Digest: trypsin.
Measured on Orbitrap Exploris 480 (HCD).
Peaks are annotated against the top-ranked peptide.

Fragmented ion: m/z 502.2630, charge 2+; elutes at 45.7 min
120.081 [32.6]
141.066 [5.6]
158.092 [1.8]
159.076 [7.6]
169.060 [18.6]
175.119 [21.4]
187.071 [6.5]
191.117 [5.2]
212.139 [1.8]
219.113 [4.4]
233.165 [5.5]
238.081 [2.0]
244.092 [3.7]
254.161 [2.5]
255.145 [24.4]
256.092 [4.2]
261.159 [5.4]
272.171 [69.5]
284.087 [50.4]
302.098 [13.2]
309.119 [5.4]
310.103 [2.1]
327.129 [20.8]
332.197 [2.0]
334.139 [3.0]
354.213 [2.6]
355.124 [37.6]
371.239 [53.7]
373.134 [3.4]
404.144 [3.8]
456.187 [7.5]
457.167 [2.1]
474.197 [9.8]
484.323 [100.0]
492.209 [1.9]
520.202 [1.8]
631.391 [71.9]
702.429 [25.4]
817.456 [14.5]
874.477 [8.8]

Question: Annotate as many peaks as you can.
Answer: y1 +R at 175.12, y2 +P at 272.17, y3 +V at 371.24, y4 +L at 484.32, y5 +F at 631.39, y6 +A at 702.43, y7 +D at 817.46, y8 +G at 874.48, b2 +EG at 187.07, b3 +D at 302.10, b4 +A at 373.13, b5 +F at 520.20, y1-NH3 at 158.09, y2-H2O at 254.16, y2-NH3 at 255.15, y3-NH3 at 354.21, b2-H2O at 169.06, b3-H2O at 284.09, b4-H2O at 355.12, a2 at 159.08, a5 at 492.21, int AF-CO at 191.12, int AF at 219.11, int FL-CO at 233.17, int GDA at 244.09, int FL at 261.16, int AFL at 332.20, int DAF at 334.14, imm F at 120.08

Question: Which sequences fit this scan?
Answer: EGDAFLVPR (99%)

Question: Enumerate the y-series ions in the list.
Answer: y1, y2, y3, y4, y5, y6, y7 and y8.